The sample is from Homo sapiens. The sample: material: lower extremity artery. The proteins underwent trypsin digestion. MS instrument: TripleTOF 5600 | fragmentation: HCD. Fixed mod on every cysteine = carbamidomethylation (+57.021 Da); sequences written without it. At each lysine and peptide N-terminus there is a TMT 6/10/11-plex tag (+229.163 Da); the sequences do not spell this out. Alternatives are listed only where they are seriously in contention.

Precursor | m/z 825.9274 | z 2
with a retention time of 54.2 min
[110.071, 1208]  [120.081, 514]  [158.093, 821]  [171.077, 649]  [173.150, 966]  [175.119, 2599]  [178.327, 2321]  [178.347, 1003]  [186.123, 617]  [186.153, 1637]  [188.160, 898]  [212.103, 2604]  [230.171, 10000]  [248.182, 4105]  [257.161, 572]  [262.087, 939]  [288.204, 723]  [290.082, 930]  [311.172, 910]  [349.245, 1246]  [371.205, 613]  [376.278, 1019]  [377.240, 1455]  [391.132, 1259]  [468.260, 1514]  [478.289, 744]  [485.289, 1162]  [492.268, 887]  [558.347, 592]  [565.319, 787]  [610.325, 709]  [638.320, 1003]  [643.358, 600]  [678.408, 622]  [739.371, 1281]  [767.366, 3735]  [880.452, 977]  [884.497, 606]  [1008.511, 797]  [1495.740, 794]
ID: FTCEIQSAPNVR, secure
PTMs: only the fixed ones; Theoretical neutral mass: 1649.8398 Da; Mass error: +0.3 ppm; Explained intensity: 59%; Backbone bonds with an ion: 8 of 11; Protein's organism: Homo sapiens; Stretches of unproven order: S7-A8, P9-V11
What each peak is: 120.081 -> F immonium; 158.093 -> y1-NH3; 175.119 -> y1; 230.171 -> cleaved tag; 257.161 -> y2-NH3; 311.172 -> internal PNV; 349.245 -> a1; 371.205 -> y3-NH3; 377.240 -> b1; 391.132 -> internal TCE; 468.260 -> y4-NH3; 478.289 -> b2; 485.289 -> y4; 610.325 -> a3; 638.320 -> b3; 643.358 -> y6; 739.371 -> a4; 767.366 -> b4; 880.452 -> b5; 884.497 -> y8; 1008.511 -> b6